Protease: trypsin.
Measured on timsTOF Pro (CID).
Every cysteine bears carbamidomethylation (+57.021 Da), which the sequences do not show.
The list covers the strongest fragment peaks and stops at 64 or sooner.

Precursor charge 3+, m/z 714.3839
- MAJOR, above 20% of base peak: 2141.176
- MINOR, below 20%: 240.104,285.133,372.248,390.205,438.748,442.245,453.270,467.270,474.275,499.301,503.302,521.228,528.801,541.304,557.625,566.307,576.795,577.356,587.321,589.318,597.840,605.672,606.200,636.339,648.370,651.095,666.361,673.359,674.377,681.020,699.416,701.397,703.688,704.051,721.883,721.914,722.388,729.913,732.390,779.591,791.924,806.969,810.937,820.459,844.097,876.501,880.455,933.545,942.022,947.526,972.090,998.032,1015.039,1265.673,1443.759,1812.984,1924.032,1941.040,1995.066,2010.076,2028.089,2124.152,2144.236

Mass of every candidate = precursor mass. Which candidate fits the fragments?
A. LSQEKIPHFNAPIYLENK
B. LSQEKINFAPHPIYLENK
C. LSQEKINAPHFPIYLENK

(A)

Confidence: 99%
Interpreted peaks: [(390.205, "y3"), (438.748, "y7^2"), (467.270, "b8^2"), (474.275, "y8^2"), (589.318, "b10-NH3^2"), (666.361, "y5"), (673.359, "y11^2"), (699.416, "b6"), (721.883, "y12^2"), (722.388, "y12^2 iso1"), (729.913, "b13-NH3^2"), (810.937, "b14-H2O^2"), (876.501, "y7"), (947.526, "y8"), (998.032, "b17^2"), (1265.673, "b11"), (1812.984, "y15"), (1924.032, "y16-NH3"), (1941.040, "y16"), (1995.066, "b17"), (2010.076, "y17-H2O"), (2028.089, "y17"), (2141.176, "precursor")]